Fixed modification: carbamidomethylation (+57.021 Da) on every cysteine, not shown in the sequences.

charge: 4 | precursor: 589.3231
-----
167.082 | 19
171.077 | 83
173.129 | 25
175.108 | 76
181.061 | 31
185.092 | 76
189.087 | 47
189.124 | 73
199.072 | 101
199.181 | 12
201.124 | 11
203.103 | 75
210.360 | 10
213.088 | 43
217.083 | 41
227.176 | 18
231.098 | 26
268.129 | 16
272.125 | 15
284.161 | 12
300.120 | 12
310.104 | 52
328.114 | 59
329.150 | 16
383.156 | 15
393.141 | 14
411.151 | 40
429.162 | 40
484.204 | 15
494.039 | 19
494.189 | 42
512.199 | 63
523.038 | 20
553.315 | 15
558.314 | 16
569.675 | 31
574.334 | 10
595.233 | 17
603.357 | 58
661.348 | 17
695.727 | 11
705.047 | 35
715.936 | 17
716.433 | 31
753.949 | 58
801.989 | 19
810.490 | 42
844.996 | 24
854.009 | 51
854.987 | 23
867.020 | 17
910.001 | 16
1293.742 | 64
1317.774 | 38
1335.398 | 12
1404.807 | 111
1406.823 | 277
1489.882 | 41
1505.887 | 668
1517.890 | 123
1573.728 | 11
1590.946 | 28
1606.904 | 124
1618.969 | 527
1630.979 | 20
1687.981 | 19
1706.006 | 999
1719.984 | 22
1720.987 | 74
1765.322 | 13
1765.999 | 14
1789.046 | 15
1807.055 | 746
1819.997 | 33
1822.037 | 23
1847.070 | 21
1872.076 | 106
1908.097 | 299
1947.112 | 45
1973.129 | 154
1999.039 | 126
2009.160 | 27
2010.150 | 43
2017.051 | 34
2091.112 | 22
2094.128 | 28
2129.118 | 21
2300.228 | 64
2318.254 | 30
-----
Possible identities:
1. ESETTTSLVLERSLNRVHLLG, probability 99%
Modifications: none
Molecular formula: C100H172N30O35
Error: +1.3 ppm
Bond coverage: 10 of 20
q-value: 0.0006
Protein: Single-stranded DNA-binding protein, mitochondrial (SSBP1, Q04837)
Location: 17-37
Protein's organism: Homo sapiens
Fragment matches:
y2: 189.124
y11: 1293.742
y12: 1406.823
y13: 1505.887
y14: 1618.969
y15: 1706.006
y16: 1807.055
y17: 1908.097
y18: 2009.160
b2: 217.083
y10-17^2+: 574.334
y15-18: 1687.981
y15-17^2+: 844.996
y16-18: 1789.046
b2-18: 199.072
b3-18: 328.114
b4-18: 429.162
a2: 189.087
internal SL-28: 173.129
internal TT-28: 175.108
internal TT-18: 185.092
internal LL-28: 199.181
internal SL: 201.124
internal TT: 203.103
internal ET-18: 213.088
internal LL: 227.176
internal ET: 231.098
y18 M+1: 2010.150

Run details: Species sampled: Homo sapiens. Recorded for this sample: strain: Fibro-iPSC; material: cells; treatment: untreated; extract: MHC class I immunoprecipitation (W6/32). A protease was not used on the sample before the peptides were measured. Analysis was carried out on Q Exactive HF.